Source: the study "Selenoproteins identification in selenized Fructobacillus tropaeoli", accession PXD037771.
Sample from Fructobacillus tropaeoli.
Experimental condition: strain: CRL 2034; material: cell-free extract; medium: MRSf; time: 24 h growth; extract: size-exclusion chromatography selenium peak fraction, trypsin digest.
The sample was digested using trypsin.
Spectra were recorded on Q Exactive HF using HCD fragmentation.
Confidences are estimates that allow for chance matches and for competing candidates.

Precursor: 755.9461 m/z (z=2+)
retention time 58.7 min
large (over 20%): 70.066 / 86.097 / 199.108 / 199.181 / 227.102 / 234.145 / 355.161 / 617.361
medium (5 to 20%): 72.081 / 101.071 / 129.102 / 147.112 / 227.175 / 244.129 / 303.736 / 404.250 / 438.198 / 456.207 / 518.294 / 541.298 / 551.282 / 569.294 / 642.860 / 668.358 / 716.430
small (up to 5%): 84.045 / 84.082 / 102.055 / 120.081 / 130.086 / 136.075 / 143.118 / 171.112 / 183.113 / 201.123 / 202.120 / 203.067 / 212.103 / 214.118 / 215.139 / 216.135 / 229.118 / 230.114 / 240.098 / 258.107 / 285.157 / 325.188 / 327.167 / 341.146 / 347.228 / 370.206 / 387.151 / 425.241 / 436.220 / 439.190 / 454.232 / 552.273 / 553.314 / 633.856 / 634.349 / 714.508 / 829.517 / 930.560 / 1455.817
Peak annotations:
  147.112 y1 +K
  234.145 y2 +S
  347.228 y3 +L
  404.250 y4 +G
  518.294 y5 +N
  617.361 y6 +V
  716.430 y7 +V
  829.517 y8 +L
  930.560 y9 +T
  642.860 y12^2+ +PEQ
  227.175 b2 +LL
  129.102 y1-H2O
  130.086 y1-NH3
  216.135 y2-H2O
  633.856 y12-H2O^2+
  634.349 y12-NH3^2+
  199.181 a2
  143.118 internal GL-CO
  171.112 internal GL
  183.113 internal LS-H2O
  199.108 internal PE-CO
  201.123 internal LS
  202.120 internal QT-CO
  212.103 internal QT-H2O
  214.118 internal VN
  215.139 internal TL
  227.102 internal PE
  230.114 internal QT
  240.098 internal EQ-H2O
  258.107 internal EQ
  285.157 internal NGL
  355.161 internal PEQ
  370.206 internal VVNG
  456.207 internal PEQT
  569.294 internal PEQTL
  668.358 internal PEQTLV
  70.066 immonium P
  72.081 immonium V
  84.045 immonium E-H2O
  84.082 immonium K-NH3
  86.097 immonium L/I
  101.071 immonium Q
  102.055 immonium E
Rank 1: LLPEQTLVVNGLSK
Conf.: 0.99
PTMs: none
Molecular formula: C68H119N17O21
Monoisotopic mass: 1509.8766 Da
Explained intensity: 89%
Backbone bonds with an ion: 10 of 13
Measured neutral mass: 1509.878 Da
Order not shown by the fragments: P3-Q5